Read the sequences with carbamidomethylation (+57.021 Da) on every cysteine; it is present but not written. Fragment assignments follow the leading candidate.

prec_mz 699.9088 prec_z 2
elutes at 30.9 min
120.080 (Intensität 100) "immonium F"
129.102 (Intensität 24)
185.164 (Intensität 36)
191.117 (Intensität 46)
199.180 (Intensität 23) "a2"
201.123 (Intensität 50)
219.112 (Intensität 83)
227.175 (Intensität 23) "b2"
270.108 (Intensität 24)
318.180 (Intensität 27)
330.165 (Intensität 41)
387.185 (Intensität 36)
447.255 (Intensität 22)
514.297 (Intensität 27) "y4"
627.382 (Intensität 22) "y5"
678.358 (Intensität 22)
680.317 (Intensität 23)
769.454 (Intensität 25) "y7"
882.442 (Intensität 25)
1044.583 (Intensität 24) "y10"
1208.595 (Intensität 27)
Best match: LIQGFAAALPELR
Probability: 0.90
Alternatives: -
Modifications: none; Monoisotopic mass: 1397.8031 Da; Precursor error: -0.0 ppm; Backbone bonds with an ion: 5 of 12; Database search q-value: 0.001; Measured neutral mass: 1397.803 Da; Residues whose order the peaks leave open: G4-A6, P10-R13

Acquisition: Sample conditions: material: biological traces on historical clothing; extract: SDS-PAGE single band, trypsin digest. The protease used was trypsin. MS used: Orbitrap Astral.